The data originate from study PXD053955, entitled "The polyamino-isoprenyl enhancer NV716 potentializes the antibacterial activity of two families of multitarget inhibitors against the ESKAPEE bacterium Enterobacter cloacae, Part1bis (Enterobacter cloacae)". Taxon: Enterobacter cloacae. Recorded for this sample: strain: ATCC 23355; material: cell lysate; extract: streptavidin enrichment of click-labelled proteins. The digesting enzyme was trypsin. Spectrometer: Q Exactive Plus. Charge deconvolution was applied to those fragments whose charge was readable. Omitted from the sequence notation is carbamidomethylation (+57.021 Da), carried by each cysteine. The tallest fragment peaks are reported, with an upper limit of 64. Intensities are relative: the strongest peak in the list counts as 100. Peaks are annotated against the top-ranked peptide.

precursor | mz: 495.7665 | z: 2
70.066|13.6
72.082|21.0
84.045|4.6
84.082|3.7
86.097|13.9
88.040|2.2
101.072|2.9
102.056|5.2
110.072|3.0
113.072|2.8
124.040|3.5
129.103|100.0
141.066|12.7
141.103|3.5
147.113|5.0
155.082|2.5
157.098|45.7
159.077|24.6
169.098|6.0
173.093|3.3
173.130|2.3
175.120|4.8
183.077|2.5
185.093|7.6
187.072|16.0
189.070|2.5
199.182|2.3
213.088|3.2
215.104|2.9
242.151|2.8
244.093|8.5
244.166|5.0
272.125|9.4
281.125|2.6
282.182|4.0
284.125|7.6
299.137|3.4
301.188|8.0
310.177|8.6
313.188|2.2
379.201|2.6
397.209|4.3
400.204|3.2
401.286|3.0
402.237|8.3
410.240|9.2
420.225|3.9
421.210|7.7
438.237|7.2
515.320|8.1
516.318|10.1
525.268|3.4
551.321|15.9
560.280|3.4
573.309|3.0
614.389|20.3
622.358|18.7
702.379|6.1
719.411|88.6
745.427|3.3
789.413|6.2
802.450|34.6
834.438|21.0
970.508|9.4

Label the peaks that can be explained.
147.11 y1 +K, 310.18 y2 +Y, 438.24 y3 +Q, 551.32 y4 +L, 622.36 y5 +A, 719.41 y6 +P, 834.44 y7 +D, 157.10 b2 +GV, 272.13 b3 +D, 420.23 y3-H2O, 421.21 y3-NH3, 702.38 y6-NH3, 129.10 a2, 141.10 internal PA-CO, 169.10 internal PA, 185.09 internal DP-CO, 213.09 internal DP, 215.10 internal VD, 242.15 internal LQ, 282.18 internal PAL, 284.13 internal DPA, 313.19 internal ALQ, 397.21 internal DPAL, 410.24 internal PALQ, 573.31 internal PALQY, 70.07 imm(P), 72.08 imm(V), 84.05 imm(Q-NH3), 84.08 imm(K-NH3), 86.10 imm(L/I), 88.04 imm(D), 101.07 imm(Q)

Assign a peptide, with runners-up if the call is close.
GVDPALQYK
Certainty: high

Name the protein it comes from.
Phenylalanine--tRNA ligase beta subunit (pheT, A0A4Q2E862), residues 363 to 371 (shared; other genes: 1).